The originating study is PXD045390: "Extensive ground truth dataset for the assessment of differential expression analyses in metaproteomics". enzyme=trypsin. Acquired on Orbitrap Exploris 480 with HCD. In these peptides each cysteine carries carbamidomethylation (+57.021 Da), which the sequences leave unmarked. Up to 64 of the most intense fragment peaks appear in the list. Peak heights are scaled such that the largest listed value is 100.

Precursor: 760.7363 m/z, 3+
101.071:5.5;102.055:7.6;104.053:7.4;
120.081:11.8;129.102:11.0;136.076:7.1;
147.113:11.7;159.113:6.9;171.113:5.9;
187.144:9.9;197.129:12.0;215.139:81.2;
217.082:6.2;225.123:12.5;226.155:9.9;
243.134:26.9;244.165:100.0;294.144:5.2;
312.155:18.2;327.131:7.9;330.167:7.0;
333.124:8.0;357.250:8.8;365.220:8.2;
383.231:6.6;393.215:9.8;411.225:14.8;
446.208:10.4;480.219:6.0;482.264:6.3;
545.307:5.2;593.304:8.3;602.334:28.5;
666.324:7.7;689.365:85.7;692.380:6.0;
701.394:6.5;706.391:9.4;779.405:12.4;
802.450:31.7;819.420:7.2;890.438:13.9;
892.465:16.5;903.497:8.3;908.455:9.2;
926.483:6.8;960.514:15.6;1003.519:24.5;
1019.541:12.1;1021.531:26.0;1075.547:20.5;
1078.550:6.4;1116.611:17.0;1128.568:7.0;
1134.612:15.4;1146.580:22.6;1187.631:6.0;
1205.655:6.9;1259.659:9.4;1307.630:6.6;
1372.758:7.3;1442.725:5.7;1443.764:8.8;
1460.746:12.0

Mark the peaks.
147.113: y1, 244.165: y2, 357.250: y3, 545.307: y5, 602.334: y6, 689.365: y7, 802.450: y8, 903.497: y9, 960.514: y10, 1075.547: y11, 1146.580: y12, 1259.659: y13, 1372.758: y14, 926.483: y19^2+, 1019.541: y21^2+, 243.134: b2, 330.167: b3, 908.455: b9, 1021.531: b10, 1134.612: b11, 1205.655: b12, 129.102: y1-H2O, 226.155: y2-H2O, 393.215: y8-NH3^2+, 1128.568: y12-H2O, 225.123: b2-H2O, 312.155: b3-H2O, 411.225: b4-H2O, 482.264: b5-H2O, 890.438: b9-H2O, 1003.519: b10-H2O, 1116.611: b11-H2O, 1187.631: b12-H2O, 1460.746: b15-H2O, 102.055: a1, 215.139: a2, 171.113: int(VA), 333.124: int(SGGM), 104.053: immonium M

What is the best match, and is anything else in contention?
ELSVAEAHALIADGTISGGMIPK - secure

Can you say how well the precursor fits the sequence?
From the calculated m/z, 760.7350, an error of +1.7 ppm follows.

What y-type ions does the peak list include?
y1, y2, y3, y5, y6, y7, y8, y9, y10, y11, y12, y13, y14, y19 and y21.